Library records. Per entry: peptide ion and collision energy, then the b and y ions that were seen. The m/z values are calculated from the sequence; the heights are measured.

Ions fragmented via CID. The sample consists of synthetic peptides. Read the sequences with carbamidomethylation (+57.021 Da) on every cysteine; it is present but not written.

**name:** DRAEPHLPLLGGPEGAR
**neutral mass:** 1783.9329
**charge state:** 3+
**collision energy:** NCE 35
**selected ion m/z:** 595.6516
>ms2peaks
172.090 | 1 [b3²⁺]
175.119 | 1 [y1]
246.156 | 1 [y2]
265.140 | 2 [y5²⁺]
272.135 | 2 [b2]
285.138 | 1 [b5²⁺]
303.178 | 3 [y3]
322.162 | 1 [y7²⁺]
343.172 | 2 [b3]
353.667 | 79 [b6²⁺]
378.704 | 3 [y8²⁺]
410.209 | 84 [b7²⁺]
432.220 | 2 [y4]
435.246 | 1 [y9²⁺]
458.735 | 9 [b8²⁺]
472.215 | 50 [b4]
483.772 | 100 [y10²⁺]
515.277 | 52 [b9²⁺]
529.273 | 13 [y5]
540.314 | 30 [y11²⁺]
569.268 | 11 [b5]
571.819 | 76 [b10²⁺]
586.294 | 38 [y6]
600.330 | 1 [b11²⁺]
608.844 | 2 [y12²⁺]
628.841 | 15 [b12²⁺]
643.316 | 76 [y7]
657.370 | 78 [y13²⁺]
677.367 | 2 [b13²⁺]
706.327 | 30 [b6]
721.891 | 2 [y14²⁺]
741.889 | 5 [b14²⁺]
756.400 | 38 [y8]
757.410 | 19 [y15²⁺]
770.399 | 4 [b15²⁺]
805.918 | 6 [b16²⁺]
819.411 | 97 [b7]
835.460 | 2 [y16²⁺]
869.484 | 6 [y9]
916.464 | 1 [b8]
966.537 | 88 [y10]
1029.548 | 1 [b9]
1079.621 | 4 [y11]
1199.653 | 1 [b11]
1216.680 | 1 [y12]
1256.675 | 1 [b12]

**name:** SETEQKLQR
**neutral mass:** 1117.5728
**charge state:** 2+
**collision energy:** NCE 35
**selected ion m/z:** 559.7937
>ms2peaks
175.119 | 8 [y1]
217.082 | 10 [b2]
272.682 | 3 [y4²⁺]
303.178 | 20 [y2]
318.130 | 3 [b3]
336.711 | 5 [y5²⁺]
401.233 | 2 [y6²⁺]
416.262 | 28 [y3]
447.172 | 5 [b4]
451.756 | 100 [y7²⁺]
516.278 | 9 [y8²⁺]
544.357 | 32 [y4]
575.231 | 5 [b5]
672.415 | 38 [y5]
703.326 | 3 [b6]
801.458 | 15 [y6]
816.410 | 10 [b7]
902.505 | 20 [y7]
944.468 | 10 [b8]

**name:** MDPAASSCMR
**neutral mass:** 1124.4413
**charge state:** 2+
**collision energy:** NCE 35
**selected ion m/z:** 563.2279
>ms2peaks
175.119 | 1 [y1]
247.075 | 3 [b2]
306.159 | 1 [y2]
344.127 | 1 [b3]
356.149 | 1 [y6²⁺]
391.668 | 1 [y7²⁺]
415.165 | 2 [b4]
440.194 | 100 [y8²⁺]
466.190 | 1 [y3]
486.202 | 7 [b5]
497.708 | 3 [y9²⁺]
553.222 | 5 [y4]
573.234 | 2 [b6]
640.254 | 10 [y5]
660.266 | 1 [b7]
711.291 | 7 [y6]
782.328 | 2 [y7]
820.296 | 1 [b8]
879.381 | 10 [y8]
951.337 | 1 [b9]
994.408 | 1 [y9]

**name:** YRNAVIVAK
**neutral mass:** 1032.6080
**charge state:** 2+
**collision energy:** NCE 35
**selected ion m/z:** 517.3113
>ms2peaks
147.113 | 3 [y1]
218.150 | 38 [y2]
253.130 | 1 [b4²⁺]
265.189 | 1 [y5²⁺]
317.218 | 24 [y3]
320.172 | 5 [b2]
357.729 | 1 [y7²⁺]
359.206 | 7 [b6²⁺]
408.740 | 7 [b7²⁺]
430.302 | 18 [y4]
434.215 | 3 [b3]
435.780 | 2 [y8²⁺]
505.252 | 5 [b4]
529.371 | 2 [y5]
600.408 | 3 [y6]
604.320 | 27 [b5]
714.451 | 11 [y7]
717.404 | 73 [b6]
816.473 | 100 [b7]
870.552 | 1 [y8]
887.510 | 82 [b8]

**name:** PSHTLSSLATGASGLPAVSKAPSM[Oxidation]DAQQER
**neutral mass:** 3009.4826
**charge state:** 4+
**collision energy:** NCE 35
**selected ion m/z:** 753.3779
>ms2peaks
212.103 | 1 [b4²⁺]
216.614 | 1 [y3²⁺]
280.643 | 1 [y4²⁺]
304.162 | 1 [y2]
312.161 | 1 [b6²⁺]
316.162 | 1 [y5²⁺]
322.151 | 1 [b3]
412.219 | 1 [b8²⁺]
423.199 | 1 [b4]
426.203 | 1 [y11³⁺]
432.220 | 1 [y3]
447.738 | 1 [b9²⁺]
455.214 | 1 [y12³⁺]
488.237 | 1 [y13³⁺]
490.709 | 1 [y8²⁺]
498.261 | 2 [b10²⁺]
511.916 | 1 [y14³⁺]
526.772 | 1 [b11²⁺]
536.283 | 1 [b5]
539.235 | 1 [y9²⁺]
544.267 | 20 [y15³⁺]
560.279 | 1 [y4]
562.291 | 2 [b12²⁺]
574.754 | 1 [y10²⁺]
581.961 | 2 [y16³⁺]
605.807 | 3 [b13²⁺]
621.671 | 1 [b20³⁺]
623.315 | 1 [b6]
629.979 | 1 [y18³⁺]
631.316 | 1 [y5]
634.318 | 4 [b14²⁺]
638.801 | 2 [y11²⁺]
645.350 | 1 [b21³⁺]
653.658 | 1 [y19³⁺]
682.317 | 29 [y12²⁺]
706.711 | 3 [b23³⁺]
710.347 | 1 [b7]
739.386 | 1 [b16²⁺]
746.343 | 1 [y6]
767.370 | 2 [y14²⁺]
767.722 | 2 [y23³⁺]
774.904 | 1 [b17²⁺]
794.065 | 1 [b25³⁺]
796.732 | 1 [y24³⁺]
815.896 | 100 [y15²⁺]
817.744 | 9 [b26³⁺]
823.431 | 1 [b8]
824.439 | 1 [b18²⁺]
825.743 | 1 [y25³⁺]
860.431 | 1 [b27³⁺]
863.438 | 1 [y26³⁺]
867.955 | 2 [b19²⁺]
872.438 | 5 [y16²⁺]
893.378 | 1 [y7]
894.468 | 2 [b9]
900.949 | 19 [y17²⁺]
932.002 | 1 [b20²⁺]
942.807 | 1 [y28³⁺]
980.410 | 4 [y8]
995.516 | 1 [b10]
1016.047 | 1 [b22²⁺]
1052.537 | 1 [b11]
1059.018 | 3 [y21²⁺]
1059.563 | 3 [b23²⁺]
1077.463 | 1 [y9]
1123.574 | 1 [b12]
1148.500 | 1 [y10]
1194.595 | 1 [y24²⁺]
1210.606 | 1 [b13]
1267.628 | 1 [b14]
1276.595 | 1 [y11]
1294.653 | 1 [y26²⁺]
1345.177 | 1 [y27²⁺]
1354.171 | 1 [b28²⁺]
1363.627 | 1 [y12]
1380.712 | 3 [b15]
1413.706 | 1 [y28²⁺]
1418.693 | 1 [b29²⁺]
1457.222 | 1 [y29²⁺]

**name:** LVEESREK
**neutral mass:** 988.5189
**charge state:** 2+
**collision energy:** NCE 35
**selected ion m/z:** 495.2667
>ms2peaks
147.113 | 1 [y1]
213.160 | 22 [b2]
260.148 | 1 [y4²⁺]
276.155 | 2 [y2]
342.202 | 4 [b3]
357.693 | 1 [b6²⁺]
389.190 | 35 [y6²⁺]
422.214 | 2 [b7²⁺]
432.257 | 5 [y3]
438.725 | 33 [y7²⁺]
471.245 | 9 [b4]
519.289 | 21 [y4]
558.277 | 2 [b5]
648.331 | 29 [y5]
714.378 | 3 [b6]
777.374 | 100 [y6]
843.421 | 10 [b7]
876.442 | 3 [y7]

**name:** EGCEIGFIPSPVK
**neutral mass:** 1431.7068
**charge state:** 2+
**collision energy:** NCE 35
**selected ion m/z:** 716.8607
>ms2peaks
246.181 | 1 [y2]
320.705 | 1 [y6²⁺]
343.234 | 8 [y3]
394.239 | 1 [y7²⁺]
430.266 | 4 [y4]
479.292 | 1 [y9²⁺]
527.319 | 99 [y5]
589.229 | 16 [b5]
623.829 | 3 [y11²⁺]
640.403 | 51 [y6]
646.250 | 4 [b6]
652.339 | 1 [y12²⁺]
787.471 | 20 [y7]
793.319 | 15 [b7]
844.493 | 100 [y8]
906.403 | 38 [b8]
957.577 | 20 [y9]
1003.455 | 2 [b9]
1086.619 | 7 [y10]
1090.487 | 5 [b10]
1187.540 | 1 [b11]
1246.650 | 1 [y11]
1286.609 | 4 [b12]
1303.672 | 1 [y12]

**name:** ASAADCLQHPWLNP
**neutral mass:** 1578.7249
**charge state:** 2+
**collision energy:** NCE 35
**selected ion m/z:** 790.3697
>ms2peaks
230.114 | 4 [y2]
301.151 | 2 [b4]
343.198 | 5 [y3]
416.178 | 6 [b5]
446.227 | 1 [y7²⁺]
526.235 | 1 [b10²⁺]
529.277 | 4 [y4]
576.208 | 5 [b6]
619.275 | 16 [b11²⁺]
626.330 | 27 [y5]
640.298 | 5 [y10²⁺]
675.817 | 62 [y11²⁺]
689.292 | 16 [b7]
711.335 | 8 [y12²⁺]
763.389 | 30 [y6]
817.351 | 22 [b8]
891.447 | 9 [y7]
954.410 | 35 [b9]
1004.531 | 5 [y8]
1051.463 | 3 [b10]
1164.562 | 14 [y9]
1237.542 | 21 [b11]
1279.589 | 8 [y10]
1350.626 | 100 [y11]
1421.663 | 1 [y12]
1464.669 | 15 [b13]

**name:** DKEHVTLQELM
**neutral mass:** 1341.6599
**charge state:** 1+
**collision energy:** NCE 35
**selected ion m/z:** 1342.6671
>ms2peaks
373.172 | 1 [b3]
392.185 | 1 [y3]
510.231 | 10 [b4]
520.244 | 2 [y4]
609.299 | 78 [b5]
633.328 | 2 [y5]
710.347 | 29 [b6]
734.375 | 8 [y6]
823.431 | 97 [b7]
833.444 | 6 [y7]
951.489 | 92 [b8]
970.503 | 31 [y8]
1080.532 | 98 [b9]
1099.545 | 7 [y9]
1193.616 | 100 [b10]
1227.640 | 15 [y10]

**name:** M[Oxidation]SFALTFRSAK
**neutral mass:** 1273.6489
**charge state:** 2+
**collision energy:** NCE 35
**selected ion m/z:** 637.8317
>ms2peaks
218.150 | 3 [y2]
235.075 | 21 [b2]
305.182 | 9 [y3]
355.203 | 8 [y6²⁺]
382.143 | 42 [b3]
411.745 | 4 [y7²⁺]
447.264 | 30 [y8²⁺]
453.180 | 19 [b4]
461.283 | 18 [y4]
485.744 | 11 [b8²⁺]
529.260 | 9 [b9²⁺]
564.314 | 26 [y10²⁺]
564.779 | 26 [b10²⁺]
566.264 | 17 [b5]
608.352 | 49 [y5]
667.312 | 4 [b6]
709.399 | 100 [y6]
814.380 | 3 [b7]
822.483 | 57 [y7]
893.520 | 63 [y8]
970.482 | 10 [b8]
1040.589 | 23 [y9]
1057.514 | 6 [b9]
1127.621 | 37 [y10]
1128.551 | 51 [b10]

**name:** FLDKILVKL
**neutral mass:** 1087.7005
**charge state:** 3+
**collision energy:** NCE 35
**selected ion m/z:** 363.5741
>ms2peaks
132.102 | 3 [y1]
180.136 | 1 [y3²⁺]
236.678 | 6 [y4²⁺]
260.197 | 5 [y2]
261.160 | 16 [b2]
293.220 | 9 [y5²⁺]
309.186 | 4 [b5²⁺]
357.268 | 12 [y6²⁺]
376.187 | 3 [b3]
414.781 | 100 [y7²⁺]
415.263 | 32 [b7²⁺]
471.323 | 70 [y8²⁺]
472.349 | 23 [y4]
504.282 | 7 [b4]
585.433 | 4 [y5]
617.366 | 7 [b5]
713.528 | 1 [y6]
730.450 | 1 [b6]
828.555 | 1 [y7]
829.518 | 1 [b7]